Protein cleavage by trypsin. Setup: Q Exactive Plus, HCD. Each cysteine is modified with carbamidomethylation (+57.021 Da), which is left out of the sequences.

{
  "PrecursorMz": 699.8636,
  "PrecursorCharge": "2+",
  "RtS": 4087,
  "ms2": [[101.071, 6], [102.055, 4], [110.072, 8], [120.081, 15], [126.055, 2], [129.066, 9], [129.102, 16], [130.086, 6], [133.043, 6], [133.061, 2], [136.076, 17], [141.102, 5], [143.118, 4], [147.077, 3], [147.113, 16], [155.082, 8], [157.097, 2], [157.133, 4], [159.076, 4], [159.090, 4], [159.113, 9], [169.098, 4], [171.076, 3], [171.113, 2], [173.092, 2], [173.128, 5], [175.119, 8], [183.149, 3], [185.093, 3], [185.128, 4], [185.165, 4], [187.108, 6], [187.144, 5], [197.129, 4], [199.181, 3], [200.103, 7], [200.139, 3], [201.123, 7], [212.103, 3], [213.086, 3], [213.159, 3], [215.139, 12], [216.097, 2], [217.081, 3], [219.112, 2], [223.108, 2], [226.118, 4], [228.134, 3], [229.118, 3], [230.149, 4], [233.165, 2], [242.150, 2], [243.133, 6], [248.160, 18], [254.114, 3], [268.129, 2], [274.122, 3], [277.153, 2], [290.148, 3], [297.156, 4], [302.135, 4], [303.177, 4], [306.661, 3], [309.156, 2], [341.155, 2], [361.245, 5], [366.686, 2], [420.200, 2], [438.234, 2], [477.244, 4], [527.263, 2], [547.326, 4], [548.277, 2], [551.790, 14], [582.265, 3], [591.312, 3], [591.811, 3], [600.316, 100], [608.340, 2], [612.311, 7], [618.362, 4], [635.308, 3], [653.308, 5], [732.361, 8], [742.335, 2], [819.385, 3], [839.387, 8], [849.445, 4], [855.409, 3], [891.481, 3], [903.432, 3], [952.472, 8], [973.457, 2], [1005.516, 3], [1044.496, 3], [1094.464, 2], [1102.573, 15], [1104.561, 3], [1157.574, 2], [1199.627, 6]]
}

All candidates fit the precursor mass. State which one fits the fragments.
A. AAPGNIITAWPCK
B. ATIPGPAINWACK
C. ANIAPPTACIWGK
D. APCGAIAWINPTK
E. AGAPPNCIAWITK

Option: E; peptide: AGAPPNCIAWITK.

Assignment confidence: 99%
Peak identities:
| m/z | ion |
|---|---|
| 147.11 | y1+ |
| 248.16 | y2+ |
| 361.25 | y3+ |
| 547.33 | y4+ |
| 618.36 | y5+ |
| 891.48 | y7+ |
| 1005.52 | y8+ |
| 1102.57 | y9+ |
| 551.79 | y9++ |
| 1199.63 | y10+ |
| 600.32 | y10++ |
| 129.07 | b2+ |
| 200.10 | b3+ |
| 297.16 | b4+ |
| 129.10 | y1-H2O+ |
| 130.09 | y1-NH3+ |
| 230.15 | y2-H2O+ |
| 591.31 | y10-H2O++ |
| 101.07 | a2+ |
| 141.10 | int. AP-CO |
| 157.13 | int. IA-CO |
| 169.10 | int. AP |
| 185.13 | int. IA |
| 187.14 | int. IT-CO |
| 197.13 | int. IT-H2O |
| 212.10 | int. PN |
| 215.14 | int. IT |
| 226.12 | int. GAP |
| 274.12 | int. CI |
| 309.16 | int. PPN |
| 653.31 | int. PPNCIA |
| 742.34 | int. PNCIAW |
| 133.04 | immonium C(cam) |
| 159.09 | immonium W |
| 591.81 | y10-H2O++ isotope |